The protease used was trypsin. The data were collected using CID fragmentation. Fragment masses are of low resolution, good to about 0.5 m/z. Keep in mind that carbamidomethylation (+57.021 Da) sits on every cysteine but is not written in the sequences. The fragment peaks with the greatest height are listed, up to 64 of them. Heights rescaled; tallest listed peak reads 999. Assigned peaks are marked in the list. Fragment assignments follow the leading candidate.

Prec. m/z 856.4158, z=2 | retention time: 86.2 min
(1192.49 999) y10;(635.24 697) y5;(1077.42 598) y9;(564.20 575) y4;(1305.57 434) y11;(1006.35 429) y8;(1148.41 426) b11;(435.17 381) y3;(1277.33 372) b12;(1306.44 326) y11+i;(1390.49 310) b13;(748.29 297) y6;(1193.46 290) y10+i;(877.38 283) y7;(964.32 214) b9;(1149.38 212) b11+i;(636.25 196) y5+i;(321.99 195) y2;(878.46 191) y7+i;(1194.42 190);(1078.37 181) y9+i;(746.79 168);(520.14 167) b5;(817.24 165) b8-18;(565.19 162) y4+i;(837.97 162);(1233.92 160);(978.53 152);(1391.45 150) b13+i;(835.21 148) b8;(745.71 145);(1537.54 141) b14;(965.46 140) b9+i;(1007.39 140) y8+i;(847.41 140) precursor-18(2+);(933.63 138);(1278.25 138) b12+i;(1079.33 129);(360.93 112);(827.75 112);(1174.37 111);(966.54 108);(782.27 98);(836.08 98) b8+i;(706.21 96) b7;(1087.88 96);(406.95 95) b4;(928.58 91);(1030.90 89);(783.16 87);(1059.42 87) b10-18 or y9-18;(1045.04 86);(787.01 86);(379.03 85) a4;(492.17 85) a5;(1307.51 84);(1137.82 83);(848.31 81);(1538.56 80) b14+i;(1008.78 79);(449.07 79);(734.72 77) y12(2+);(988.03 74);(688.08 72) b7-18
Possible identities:
  ADGYIDAEELAEIFR [99%]
Chemical formula: C76H114N18O27 | Theoretical neutral mass: 1710.8101 Da | Precursor mass error: +4.1 ppm | Cleavages seen: 12 of 14 | Measured neutral mass: 1710.817 Da